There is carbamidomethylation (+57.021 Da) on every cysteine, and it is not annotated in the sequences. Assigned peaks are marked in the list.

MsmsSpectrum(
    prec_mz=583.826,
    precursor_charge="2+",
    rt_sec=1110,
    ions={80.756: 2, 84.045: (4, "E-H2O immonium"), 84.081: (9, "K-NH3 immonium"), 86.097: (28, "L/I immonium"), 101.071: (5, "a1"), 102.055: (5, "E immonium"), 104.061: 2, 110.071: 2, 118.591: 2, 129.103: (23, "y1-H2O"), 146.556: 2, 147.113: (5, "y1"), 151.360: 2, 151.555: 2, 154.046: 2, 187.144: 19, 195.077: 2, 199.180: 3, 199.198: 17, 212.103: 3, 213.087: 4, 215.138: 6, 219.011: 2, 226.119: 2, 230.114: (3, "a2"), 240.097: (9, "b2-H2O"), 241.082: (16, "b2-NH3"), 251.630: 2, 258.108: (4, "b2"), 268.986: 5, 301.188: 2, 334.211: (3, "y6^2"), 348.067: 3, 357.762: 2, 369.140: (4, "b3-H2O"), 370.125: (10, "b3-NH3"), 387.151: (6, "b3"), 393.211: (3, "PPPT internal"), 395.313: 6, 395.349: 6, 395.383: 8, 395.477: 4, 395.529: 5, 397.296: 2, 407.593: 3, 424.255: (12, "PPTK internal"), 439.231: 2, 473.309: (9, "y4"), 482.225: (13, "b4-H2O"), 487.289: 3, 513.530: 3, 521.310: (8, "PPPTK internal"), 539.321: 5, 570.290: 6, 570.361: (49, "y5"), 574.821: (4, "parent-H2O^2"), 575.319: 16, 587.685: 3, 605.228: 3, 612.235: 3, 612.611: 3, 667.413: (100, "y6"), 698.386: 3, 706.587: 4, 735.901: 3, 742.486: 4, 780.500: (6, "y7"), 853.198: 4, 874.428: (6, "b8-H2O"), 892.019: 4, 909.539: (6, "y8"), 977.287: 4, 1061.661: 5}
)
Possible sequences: {"QEELPPPTKK": "99%"}
Molecular formula: C52H87N13O17 | Monoisotopic mass: 1165.6343 Da | Matched intensity: 64% | Bonds covered: 6 of 9 | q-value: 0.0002

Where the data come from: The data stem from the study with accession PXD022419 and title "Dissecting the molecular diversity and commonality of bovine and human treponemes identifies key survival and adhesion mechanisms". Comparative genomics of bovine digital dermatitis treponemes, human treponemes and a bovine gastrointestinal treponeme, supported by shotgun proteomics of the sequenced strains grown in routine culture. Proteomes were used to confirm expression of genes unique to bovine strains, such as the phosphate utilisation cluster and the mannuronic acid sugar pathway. Proteolytic enzyme: trypsin. Recorded on Q Exactive.